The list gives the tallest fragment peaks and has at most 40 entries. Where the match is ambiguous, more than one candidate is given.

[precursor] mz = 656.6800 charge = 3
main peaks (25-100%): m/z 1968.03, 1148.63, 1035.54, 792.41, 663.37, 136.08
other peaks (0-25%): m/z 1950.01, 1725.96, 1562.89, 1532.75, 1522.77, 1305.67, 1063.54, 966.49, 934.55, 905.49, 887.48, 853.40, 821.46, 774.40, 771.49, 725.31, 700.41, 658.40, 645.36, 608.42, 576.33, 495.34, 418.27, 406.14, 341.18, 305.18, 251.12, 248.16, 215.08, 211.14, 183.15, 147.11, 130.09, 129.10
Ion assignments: 147.11 [y1+ +K], 248.16 [y2+ +T], 305.18 [y3+ +G], 418.27 [y4+ +L], 576.33 [y6+ +GT], 663.37 [y7+ +S], 792.41 [y8+ +E], 905.49 [y9+ +L], 700.41 [y13++], 1562.89 [y14+ +Y], 1725.96 [y15+ +Y], 406.14 [b3+ +C[Pyro-carbamidomethyl]VY], 725.31 [b5+ +YR], 853.40 [b6+ +K], 1063.54 [b8+ +PL], 1305.67 [b10+ +LE], 129.10 [y1-H2O+], 130.09 [y1-NH3+], 645.36 [y7-H2O+], 774.40 [y8-H2O+], 887.48 [y9-H2O+], 1532.75 [b13-H2O+], 215.08 [a2+], 1035.54 [a8+], 1968.03 [p+], 183.15 [internal-PL-CO], 211.14 [internal-PL], 495.34 [internal-RKPL], 136.08 [imm. Y]
Candidate: C[Pyro-carbamidomethyl]VYYRKPLLESGTLGTK
Confidence in the match: 70%
Precursor neutral mass: 1967.018 Da

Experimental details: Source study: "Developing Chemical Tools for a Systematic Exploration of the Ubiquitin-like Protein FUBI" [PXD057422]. Origin (species): Homo sapiens. Recorded for this sample: strain: HEK293T; material: cell lysate pulldown; extract: neutravidin affinity pulldown. The digesting enzyme was trypsin. The instrument was Orbitrap Exploris 480. Peaks come from MaxQuant's processed lists, in which most multiply charged fragments are given as 1+.